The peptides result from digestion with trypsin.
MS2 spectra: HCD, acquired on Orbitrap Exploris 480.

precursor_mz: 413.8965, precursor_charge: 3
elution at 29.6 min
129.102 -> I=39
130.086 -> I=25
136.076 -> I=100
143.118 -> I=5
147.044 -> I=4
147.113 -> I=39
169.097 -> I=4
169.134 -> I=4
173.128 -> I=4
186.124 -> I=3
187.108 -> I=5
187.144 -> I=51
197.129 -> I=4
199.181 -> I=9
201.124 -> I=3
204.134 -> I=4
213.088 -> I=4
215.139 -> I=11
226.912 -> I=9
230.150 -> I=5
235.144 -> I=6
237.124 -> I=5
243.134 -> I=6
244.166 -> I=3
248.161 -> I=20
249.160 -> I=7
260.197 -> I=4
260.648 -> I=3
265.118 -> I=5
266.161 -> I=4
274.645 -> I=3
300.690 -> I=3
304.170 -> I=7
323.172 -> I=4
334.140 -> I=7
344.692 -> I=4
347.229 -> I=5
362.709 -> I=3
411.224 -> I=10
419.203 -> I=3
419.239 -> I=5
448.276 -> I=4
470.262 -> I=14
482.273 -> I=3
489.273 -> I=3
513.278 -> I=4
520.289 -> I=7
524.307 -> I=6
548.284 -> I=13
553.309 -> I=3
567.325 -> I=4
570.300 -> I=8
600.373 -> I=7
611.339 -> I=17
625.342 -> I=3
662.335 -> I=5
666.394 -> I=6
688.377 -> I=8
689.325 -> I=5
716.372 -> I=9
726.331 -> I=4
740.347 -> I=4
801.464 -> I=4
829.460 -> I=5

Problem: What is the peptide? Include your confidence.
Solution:
* YVREPALYTK | secure

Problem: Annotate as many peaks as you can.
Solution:
y1-H2O: 129.102
y1-NH3: 130.086
imm. Y: 136.076
y1: 147.113
int. PA: 169.097
y2-H2O: 230.150
a2: 235.144
int. YT-CO: 237.124
y2: 248.161
int. YT: 265.118
b4^2: 274.645
b5^2: 323.172
y3: 411.224
b3: 419.239
int. VREP: 482.273
y8^2: 489.273
a4: 520.289
y4: 524.307
b4: 548.284
a6: 688.377
b6: 716.372
a7: 801.464
b7: 829.460

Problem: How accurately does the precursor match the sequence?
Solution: From the calculated m/z, 413.8959, an error of +1.4 ppm follows.

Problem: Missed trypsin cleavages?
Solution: 1 skipped, after R3.

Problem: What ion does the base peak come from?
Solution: The m/z 136.076 peak is imm. Y, meaning the immonium ion of tyrosine.